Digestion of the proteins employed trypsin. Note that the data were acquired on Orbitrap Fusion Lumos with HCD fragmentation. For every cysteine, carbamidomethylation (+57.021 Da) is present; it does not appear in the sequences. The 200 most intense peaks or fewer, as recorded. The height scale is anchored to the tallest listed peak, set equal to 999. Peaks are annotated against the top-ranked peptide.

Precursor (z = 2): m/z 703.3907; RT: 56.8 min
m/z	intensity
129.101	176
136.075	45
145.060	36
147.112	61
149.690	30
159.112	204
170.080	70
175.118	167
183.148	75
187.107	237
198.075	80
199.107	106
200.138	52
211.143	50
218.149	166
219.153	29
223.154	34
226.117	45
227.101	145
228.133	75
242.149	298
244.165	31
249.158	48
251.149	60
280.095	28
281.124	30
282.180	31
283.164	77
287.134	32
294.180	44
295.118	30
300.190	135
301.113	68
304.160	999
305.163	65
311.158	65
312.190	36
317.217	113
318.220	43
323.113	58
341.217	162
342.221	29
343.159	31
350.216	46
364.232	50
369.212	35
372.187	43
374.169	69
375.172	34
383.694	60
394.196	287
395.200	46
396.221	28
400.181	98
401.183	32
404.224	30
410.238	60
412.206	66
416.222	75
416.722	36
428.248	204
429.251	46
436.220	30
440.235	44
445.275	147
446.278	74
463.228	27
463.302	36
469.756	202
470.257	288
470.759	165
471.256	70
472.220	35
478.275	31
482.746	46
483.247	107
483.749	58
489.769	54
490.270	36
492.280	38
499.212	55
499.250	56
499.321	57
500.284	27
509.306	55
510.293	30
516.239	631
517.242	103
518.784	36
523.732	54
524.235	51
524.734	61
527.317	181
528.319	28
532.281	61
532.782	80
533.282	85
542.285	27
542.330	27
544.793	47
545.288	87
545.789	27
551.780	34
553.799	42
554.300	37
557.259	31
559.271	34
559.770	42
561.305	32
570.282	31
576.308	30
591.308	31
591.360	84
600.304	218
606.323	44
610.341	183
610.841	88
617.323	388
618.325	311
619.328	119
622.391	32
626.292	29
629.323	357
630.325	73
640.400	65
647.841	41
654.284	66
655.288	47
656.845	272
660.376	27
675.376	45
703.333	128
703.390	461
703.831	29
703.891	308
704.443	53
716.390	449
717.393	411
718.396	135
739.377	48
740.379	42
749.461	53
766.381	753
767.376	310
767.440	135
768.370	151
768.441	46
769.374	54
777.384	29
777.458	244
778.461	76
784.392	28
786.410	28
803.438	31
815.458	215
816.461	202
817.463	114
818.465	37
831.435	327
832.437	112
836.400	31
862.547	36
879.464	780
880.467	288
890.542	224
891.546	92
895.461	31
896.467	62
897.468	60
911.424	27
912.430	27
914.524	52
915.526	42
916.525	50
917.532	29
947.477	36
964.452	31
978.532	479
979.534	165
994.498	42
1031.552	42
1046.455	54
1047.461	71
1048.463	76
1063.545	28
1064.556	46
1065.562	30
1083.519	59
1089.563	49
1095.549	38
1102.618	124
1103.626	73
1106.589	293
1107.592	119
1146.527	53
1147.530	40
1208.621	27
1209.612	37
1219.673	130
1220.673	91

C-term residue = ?
Arginine, R.

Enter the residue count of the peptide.
Number of residues: 12.

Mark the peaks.
ion	m/z
y1	175.118
y2	304.160
y4	516.239
y5	629.323
y6	766.381
y6 2+	383.694
y7	879.464
y7 2+	440.235
y8	978.532
y8 2+	489.769
y9	1106.589
y9 2+	553.799
y10	1219.673
y10 2+	610.341
b2	187.107
b3	300.190
b4	428.248
b5	527.317
b6	640.400
b7	777.458
b8	890.542
b10	1102.618
y2-NH3	287.134
y4-NH3	499.212
y9-NH3	1089.563
y9-H2O 2+	544.793
y9-NH3 2+	545.288
b3-H2O	282.180
b4-H2O	410.238
b5-H2O	509.306
b5-NH3	510.293
b6-H2O	622.391
a2	159.112
a5	499.321
a7	749.461
a8	862.547
parent 2+	703.390
internal IP-CO	183.148
internal QV-CO	200.138
internal IP	211.143
internal LH-CO	223.154
internal QV	228.133
internal LQ	242.149
internal LH	251.149
internal VLQ	341.217
internal VLH	350.216
internal LHI	364.232
internal HIPD	463.228
internal VLHI	463.302
internal QVLH	478.275
y2 isotope	305.163
internal VLQ isotope	342.221
b4 isotope	429.251
y8 2+ isotope	490.270
y4 isotope	517.242
b5 isotope	528.319
y9-NH3 2+ isotope	545.789
y9 2+ isotope	554.300
y10 2+ isotope	610.841
y5 isotope	630.325
parent 2+ isotope	703.891
b7 isotope	778.461
y7 isotope	880.467
b8 isotope	891.546
y8 isotope	979.534
b10 isotope	1103.626
y9 isotope	1107.592
y10 isotope	1220.673

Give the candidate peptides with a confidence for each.
SVLQVLHIPDER, 0.99

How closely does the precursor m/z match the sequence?
Calc. m/z 703.3935, error -4.0 ppm.

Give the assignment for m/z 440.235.
m/z 440.235 = y7 2+; the last 7 residues (LHIPDER), charge 2+.

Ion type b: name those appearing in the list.
b2, b3, b4, b5, b6, b7, b8 and b10.